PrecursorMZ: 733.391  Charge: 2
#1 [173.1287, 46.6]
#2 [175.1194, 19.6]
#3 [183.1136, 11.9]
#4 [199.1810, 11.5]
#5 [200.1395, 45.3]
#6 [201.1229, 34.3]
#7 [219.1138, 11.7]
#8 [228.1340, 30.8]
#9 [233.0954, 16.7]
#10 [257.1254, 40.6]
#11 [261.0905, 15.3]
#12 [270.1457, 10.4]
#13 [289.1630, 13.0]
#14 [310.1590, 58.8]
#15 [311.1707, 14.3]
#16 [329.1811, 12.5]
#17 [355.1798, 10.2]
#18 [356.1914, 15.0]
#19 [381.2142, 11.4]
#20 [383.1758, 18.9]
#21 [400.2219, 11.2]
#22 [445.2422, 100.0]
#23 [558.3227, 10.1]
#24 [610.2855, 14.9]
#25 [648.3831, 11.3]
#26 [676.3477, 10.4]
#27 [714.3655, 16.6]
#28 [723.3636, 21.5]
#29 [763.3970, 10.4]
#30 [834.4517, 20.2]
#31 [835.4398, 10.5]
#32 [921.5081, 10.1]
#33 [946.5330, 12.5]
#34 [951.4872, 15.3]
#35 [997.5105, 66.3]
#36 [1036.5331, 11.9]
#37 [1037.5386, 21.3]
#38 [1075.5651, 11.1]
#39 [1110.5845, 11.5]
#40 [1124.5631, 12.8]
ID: GAQVLEFYIPSNK
Est. probability: 90%
Could also be: none
Molecular formula: C68H104N16O20
Share of listed intensity explained: 28%
Backbone bonds with an ion: 5 of 12
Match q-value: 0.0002
Order taken from the database: G1-Q3, E6-Y8, P10-K13
Fragment annotation: y4 = 445.2422, y8 = 997.5105, b3 = 257.1254, b4 = 356.1914, y9 = 1110.5845, y5 = 558.3227

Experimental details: Protease: trypsin. Fragmentation was carried out by HCD.